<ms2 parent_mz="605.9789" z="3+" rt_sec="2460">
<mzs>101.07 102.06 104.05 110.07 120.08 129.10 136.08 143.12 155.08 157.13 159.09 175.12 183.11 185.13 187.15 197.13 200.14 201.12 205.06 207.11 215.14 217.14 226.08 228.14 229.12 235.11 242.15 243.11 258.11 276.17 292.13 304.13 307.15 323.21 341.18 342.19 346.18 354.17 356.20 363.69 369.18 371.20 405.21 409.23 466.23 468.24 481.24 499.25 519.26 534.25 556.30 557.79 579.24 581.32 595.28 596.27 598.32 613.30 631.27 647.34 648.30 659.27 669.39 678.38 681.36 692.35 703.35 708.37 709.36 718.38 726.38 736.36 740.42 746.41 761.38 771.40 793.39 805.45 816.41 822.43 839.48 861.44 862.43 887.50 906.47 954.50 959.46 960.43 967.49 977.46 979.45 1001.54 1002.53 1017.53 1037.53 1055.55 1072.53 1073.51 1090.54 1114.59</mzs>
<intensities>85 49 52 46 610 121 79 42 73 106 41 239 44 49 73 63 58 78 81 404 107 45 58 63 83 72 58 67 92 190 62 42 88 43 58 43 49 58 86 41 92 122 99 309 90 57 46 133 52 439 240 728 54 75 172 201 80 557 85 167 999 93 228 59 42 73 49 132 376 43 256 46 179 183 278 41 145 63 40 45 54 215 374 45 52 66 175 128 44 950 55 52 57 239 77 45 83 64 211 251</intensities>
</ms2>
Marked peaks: 175.12 (y1), 276.17 (y2), 405.21 (y3), 534.25 (y4), 648.30 (y5), 761.38 (y6), 862.43 (y7), 977.46 (y8), 1090.54 (y9), 258.11 (b2), 371.20 (b3), 499.25 (b4), 613.30 (b5), 726.38 (b6), 954.50 (b8), 1055.55 (b9), 631.27 (y5-NH3), 959.46 (y8-H2O), 960.43 (y8-NH3), 1072.53 (y9-H2O), 1073.51 (y9-NH3), 771.40 (y13-NH3²⁺), 354.17 (b3-NH3), 481.24 (b4-H2O), 595.28 (b5-H2O), 596.27 (b5-NH3), 708.37 (b6-H2O), 709.36 (b6-NH3), 822.43 (b7-NH3), 1037.53 (b9-H2O), 101.07 (a1), 187.15 (int(TL-CO)), 197.13 (int(TL-H2O)), 200.14 (int(NL-CO)), 201.12 (int(LD-CO)), 215.14 (int(TL)), 228.14 (int(NL)), 229.12 (int(LD)), 242.15 (int(LQ)), 243.11 (int(QN)), 356.20 (int(LQN)), 102.06 (imm. E)
Putative peptide: QELQNLLDTLNEETR (confidence 99%)
Modifications: none; Calculated monoisotopic mass: 1814.9010 Da; Precursor error: +7.6 ppm; Share of listed intensity explained: 54%; Backbone bonds with an ion: 13 of 14; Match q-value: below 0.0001; Taxon: Nitratidesulfovibrio vulgaris; Neutral mass: 1814.915 Da

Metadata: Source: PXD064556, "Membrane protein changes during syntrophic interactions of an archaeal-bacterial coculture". Species in the dataset: Nitratidesulfovibrio vulgaris str. Hildenborough and Methanococcus maripaludis S2. Sample conditions: material: whole cells; medium: CCMA medium, anaerobic, 37 °C; time: stationary phase. Protease: trypsin. The mass spectrometer used was Orbitrap Exploris 480, with HCD as the fragmentation method.